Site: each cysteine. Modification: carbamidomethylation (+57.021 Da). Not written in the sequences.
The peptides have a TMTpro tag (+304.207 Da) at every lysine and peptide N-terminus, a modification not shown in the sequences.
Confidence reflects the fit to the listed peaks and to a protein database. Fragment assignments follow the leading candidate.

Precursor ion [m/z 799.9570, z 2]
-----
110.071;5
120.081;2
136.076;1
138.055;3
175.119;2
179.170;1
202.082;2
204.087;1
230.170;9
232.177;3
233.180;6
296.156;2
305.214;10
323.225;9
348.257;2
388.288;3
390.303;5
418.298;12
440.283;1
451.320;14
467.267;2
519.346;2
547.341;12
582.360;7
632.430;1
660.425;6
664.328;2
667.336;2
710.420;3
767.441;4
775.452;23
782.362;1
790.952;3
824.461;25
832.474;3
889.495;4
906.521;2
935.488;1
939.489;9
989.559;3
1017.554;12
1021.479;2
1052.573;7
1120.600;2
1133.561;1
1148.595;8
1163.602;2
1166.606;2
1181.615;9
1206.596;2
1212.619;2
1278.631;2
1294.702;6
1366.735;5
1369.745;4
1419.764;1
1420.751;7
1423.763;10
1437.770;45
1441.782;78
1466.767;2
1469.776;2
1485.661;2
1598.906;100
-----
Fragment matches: 451.320 y1 +K | 582.360 y2 +M | 710.420 y3 +Q | 767.441 y4 +G | 824.461 y5 +G | 939.489 y6 +D | 1052.573 y7 +L | 1181.615 y8 +E | 418.298 b1 +L | 547.341 b2 +E | 660.425 b3 +L | 775.452 b4 +D | 832.474 b5 +G | 889.495 b6 +G | 1017.554 b7 +Q | 1148.595 b8 +M | 1163.602 y8-H2O | 390.303 a1 | 519.346 a2 | 632.430 a3 | 989.559 a7 | 1120.600 a8 | 790.952 prec-H2O(2+) | 1598.906 prec | 305.214 whole tag
Potential peptides: {"LELDGGQMK": "high"}
Modified residues: only the fixed ones; Chemical formula: C57[13C]14H121N13[15N]4O21S; Share of listed intensity explained: 55%; Bond coverage: 8 of 8; Measured neutral mass: 1597.899 Da; Order not fixed by the main ion series: none

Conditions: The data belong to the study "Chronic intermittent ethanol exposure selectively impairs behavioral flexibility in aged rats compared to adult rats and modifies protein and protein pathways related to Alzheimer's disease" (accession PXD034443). The biological source of the sample is Rattus norvegicus. Sample details: material: hippocampus; time: aged (70 weeks old at start); tmt mix: ethanol gavage and water gavage rats; fraction: 2. Enzyme: trypsin. Instrument: Q Exactive HF.